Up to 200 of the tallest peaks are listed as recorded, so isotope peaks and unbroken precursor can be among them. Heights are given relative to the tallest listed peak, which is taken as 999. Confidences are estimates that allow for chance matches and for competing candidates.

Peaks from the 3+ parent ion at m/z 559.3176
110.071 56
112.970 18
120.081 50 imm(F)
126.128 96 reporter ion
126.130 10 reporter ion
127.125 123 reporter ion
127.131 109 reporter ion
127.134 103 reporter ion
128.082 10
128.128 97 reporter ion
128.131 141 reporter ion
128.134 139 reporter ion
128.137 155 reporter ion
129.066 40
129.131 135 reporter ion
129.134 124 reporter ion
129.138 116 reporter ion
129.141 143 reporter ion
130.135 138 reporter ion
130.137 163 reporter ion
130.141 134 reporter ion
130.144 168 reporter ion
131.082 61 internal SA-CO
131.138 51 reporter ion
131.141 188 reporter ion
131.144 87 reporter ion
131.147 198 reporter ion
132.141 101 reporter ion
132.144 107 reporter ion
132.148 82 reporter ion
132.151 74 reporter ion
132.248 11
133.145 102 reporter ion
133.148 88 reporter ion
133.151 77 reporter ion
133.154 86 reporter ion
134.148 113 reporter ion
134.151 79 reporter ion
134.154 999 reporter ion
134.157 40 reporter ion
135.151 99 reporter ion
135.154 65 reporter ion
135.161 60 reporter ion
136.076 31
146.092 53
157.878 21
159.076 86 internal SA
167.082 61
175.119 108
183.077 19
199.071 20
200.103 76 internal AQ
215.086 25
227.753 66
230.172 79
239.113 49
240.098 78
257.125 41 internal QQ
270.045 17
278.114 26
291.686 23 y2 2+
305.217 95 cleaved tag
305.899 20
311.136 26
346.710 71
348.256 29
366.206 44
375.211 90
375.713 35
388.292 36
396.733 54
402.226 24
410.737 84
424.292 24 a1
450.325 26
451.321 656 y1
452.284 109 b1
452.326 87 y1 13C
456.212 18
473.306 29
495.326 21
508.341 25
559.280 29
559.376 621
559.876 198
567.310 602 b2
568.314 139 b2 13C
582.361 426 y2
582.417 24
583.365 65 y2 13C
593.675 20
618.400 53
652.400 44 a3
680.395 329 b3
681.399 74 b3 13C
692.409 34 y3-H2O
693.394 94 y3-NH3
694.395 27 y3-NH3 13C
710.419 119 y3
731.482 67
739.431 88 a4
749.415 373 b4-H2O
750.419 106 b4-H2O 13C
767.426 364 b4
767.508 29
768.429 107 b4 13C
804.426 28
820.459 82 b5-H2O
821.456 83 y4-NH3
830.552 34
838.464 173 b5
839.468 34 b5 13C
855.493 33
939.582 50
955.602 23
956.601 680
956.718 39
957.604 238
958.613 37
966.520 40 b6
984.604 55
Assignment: (tmtpro)-FDLSAQQMK(tmtpro) - confident, 99%
Mods: a TMTpro tag on the N-terminus and a TMTpro tag on K9
Molecular formula: C62[13C]14H124N14[15N]4O21S
Calculated monoisotopic mass: 1674.9260 Da
Precursor mass error: +2.9 ppm
Bonds covered: 8 of 8
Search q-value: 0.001
Protein: BBSome complex member BBS5 (BBS5, Q8N3I7)
Residues: 15-23
Neutral mass: 1674.931 Da
Residues whose order the peaks leave open: none

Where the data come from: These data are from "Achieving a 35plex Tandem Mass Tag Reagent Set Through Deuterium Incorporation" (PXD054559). Sample source (organism): Homo sapiens. Sample details: material: cells. The digest was prepared with trypsin. Fragmented by HCD.